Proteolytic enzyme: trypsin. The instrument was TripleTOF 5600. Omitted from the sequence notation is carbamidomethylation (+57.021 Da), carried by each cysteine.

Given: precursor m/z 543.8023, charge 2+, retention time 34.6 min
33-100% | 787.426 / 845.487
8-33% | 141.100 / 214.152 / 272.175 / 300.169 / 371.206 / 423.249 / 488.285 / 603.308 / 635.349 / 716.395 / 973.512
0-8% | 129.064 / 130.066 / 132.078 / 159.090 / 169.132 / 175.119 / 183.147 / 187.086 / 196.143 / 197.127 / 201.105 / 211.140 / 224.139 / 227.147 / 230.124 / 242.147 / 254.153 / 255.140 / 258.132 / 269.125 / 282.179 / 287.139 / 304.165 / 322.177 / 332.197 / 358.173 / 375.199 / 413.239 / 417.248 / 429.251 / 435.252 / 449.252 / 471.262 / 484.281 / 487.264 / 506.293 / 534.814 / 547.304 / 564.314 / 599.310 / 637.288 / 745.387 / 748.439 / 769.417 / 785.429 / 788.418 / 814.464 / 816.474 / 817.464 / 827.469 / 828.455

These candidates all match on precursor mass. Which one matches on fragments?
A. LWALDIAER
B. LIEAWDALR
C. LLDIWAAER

A fits best. Matches among the b and y ions: 12 for A, 3 for B and 6 for C.

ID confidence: 0.99
Labelled peaks: 175.119 (y1); 304.165 (y2); 375.199 (y3); 488.285 (y4); 603.308 (y5); 716.395 (y6); 787.426 (y7); 973.512 (y8); 487.264 (y8++); 300.169 (b2); 371.206 (b3); 599.310 (b5); 287.139 (y2-NH3); 358.173 (y3-NH3); 471.262 (y4-NH3); 769.417 (y7-H2O); 272.175 (a2); 413.239 (internal ALDI); 159.090 (imm. W)